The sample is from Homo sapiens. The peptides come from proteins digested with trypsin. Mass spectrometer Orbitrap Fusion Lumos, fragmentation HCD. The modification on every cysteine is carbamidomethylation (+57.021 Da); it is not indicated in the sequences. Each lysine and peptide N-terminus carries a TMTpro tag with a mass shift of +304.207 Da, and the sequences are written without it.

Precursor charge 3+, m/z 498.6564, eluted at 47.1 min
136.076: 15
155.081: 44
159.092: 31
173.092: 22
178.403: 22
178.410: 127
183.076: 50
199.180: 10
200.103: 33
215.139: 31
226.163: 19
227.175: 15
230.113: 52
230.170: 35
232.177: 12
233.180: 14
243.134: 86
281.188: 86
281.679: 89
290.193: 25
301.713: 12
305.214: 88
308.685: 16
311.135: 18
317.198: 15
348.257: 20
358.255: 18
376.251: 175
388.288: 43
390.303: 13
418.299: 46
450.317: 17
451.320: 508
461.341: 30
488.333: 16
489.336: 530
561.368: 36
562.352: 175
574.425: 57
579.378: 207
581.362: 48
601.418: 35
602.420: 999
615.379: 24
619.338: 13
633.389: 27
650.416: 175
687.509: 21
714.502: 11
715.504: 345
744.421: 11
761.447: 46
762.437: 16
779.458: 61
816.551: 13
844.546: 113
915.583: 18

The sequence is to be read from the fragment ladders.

At charge 3+, a precursor m/z of 498.6564 gives a neutral mass of 1492.947 Da.

For the y series, read from the C-terminus and start from water plus a proton (19.018):
y1 451.320: +432.302 = K(+304.21)
y2 579.378: +128.058 = Q
y3 650.416: +71.038 = A
y4 779.458: +129.042 = E
From the final y ion to the whole peptide (MH+): 714.50 = an unassigned stretch

b series | from N-terminus | start H+ (1.007):
b1 376.251: +375.244 = A with the terminal +304.21
b2 489.336: +113.085 = L/I
b3 602.420: +113.084 = L/I
b4 715.504: +113.084 = L/I
b5 844.546: +129.042 = E
b6 915.583: +71.037 = A
Last b ion to MH+ minus water: 560.36 = a gap, perhaps K(+304.21) + Q

Spectrum assigned to ALLLEAQK (calc. 1492.947 Da). The masses do not tell L from I, so that choice is not read from the ladders.

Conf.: 99%
Peaks accounted for: internal LL-CO 199.180, internal AQ 200.103, internal LE-CO 215.139, y_1++ 226.163, internal LL 227.175, internal LE 243.134, y_2-NH3++ 281.679, y_2++ 290.193, intact tag 305.214, y_3-NH3++ 317.198, a_1 348.257, b_1 376.251, y_1 451.320, a_2 461.341, b_2 489.336, y_2-H2O 561.368, y_2-NH3 562.352, a_3 574.425, y_2 579.378, b_3 602.420, y_3-NH3 633.389, y_3 650.416, a_4 687.509, b_4 715.504, y_4-H2O 761.447, y_4-NH3 762.437, y_4 779.458, a_5 816.551, b_5 844.546, b_6 915.583